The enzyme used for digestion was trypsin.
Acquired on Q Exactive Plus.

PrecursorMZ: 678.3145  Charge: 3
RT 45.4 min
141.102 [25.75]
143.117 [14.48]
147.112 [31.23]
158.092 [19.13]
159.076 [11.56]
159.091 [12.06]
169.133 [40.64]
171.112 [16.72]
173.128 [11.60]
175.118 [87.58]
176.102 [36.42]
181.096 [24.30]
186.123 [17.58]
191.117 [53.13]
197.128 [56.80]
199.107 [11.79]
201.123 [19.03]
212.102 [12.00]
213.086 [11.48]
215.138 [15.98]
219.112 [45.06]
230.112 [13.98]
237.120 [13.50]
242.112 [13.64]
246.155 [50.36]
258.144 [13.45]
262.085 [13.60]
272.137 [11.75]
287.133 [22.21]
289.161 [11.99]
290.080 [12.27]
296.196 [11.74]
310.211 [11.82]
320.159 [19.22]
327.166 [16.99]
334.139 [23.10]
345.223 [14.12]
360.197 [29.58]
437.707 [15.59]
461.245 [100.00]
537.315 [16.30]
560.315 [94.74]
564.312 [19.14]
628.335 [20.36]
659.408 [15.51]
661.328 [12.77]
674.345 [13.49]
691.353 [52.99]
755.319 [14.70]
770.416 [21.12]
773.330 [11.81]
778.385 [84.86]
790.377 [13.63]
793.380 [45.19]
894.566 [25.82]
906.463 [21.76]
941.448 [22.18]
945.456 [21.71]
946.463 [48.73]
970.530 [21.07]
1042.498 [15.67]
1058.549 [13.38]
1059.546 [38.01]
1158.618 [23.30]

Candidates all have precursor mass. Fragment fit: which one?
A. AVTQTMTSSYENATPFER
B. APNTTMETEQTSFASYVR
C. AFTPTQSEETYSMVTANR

Answer: C, AFTPTQSEETYSMVTANR. How many b and y ions does each candidate match? 2 for A, 1 for B and 11 for C.

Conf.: confident, 99%
Identified fragments: y1-NH3 (158.092), y1 (175.118), a2 (191.117), b2 (219.112), y2-NH3 (272.137), TAN internal (287.133), y2 (289.161), b3 (320.159), PTQ internal (327.166), y3 (360.197), y4 (461.245), y5 (560.315), y6 (691.353), y7 (778.385), y8 (941.448), y9 (1042.498)